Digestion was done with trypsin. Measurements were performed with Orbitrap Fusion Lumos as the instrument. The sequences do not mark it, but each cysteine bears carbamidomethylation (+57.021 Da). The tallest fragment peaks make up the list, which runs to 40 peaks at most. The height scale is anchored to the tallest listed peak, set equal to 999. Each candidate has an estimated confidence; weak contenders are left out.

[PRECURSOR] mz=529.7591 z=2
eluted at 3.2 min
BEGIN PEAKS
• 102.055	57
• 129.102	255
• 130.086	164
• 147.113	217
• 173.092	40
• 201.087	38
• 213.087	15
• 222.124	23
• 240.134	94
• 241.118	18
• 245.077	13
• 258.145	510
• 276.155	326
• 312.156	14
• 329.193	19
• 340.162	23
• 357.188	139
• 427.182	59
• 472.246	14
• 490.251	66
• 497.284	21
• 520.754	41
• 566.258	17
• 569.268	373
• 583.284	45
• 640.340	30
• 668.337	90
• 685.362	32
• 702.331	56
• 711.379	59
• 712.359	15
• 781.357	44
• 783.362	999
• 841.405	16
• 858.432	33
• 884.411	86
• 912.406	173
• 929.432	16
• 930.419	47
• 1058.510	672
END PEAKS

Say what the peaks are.
  147.11 y_1
  276.16 y_2
  490.25 y_4
  702.33 y_6
  858.43 y_7
  201.09 b_2
  357.19 b_3
  569.27 b_5
  668.34 b_6
  783.36 b_7
  912.41 b_8
  129.10 y_1-H2O
  130.09 y_1-NH3
  258.15 y_2-H2O
  841.41 y_7-NH3
  340.16 b_3-NH3
  173.09 a_2
  329.19 a_3
  640.34 a_6
  884.41 a_8
  520.75 parent-H2O++
  1058.51 parent
  213.09 int. PD
  245.08 int. DE
  312.16 int. PDV
  427.18 int. PDVD
  102.06 immonium E

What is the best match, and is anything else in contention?
AERPDVDEK
Confidence: almost certain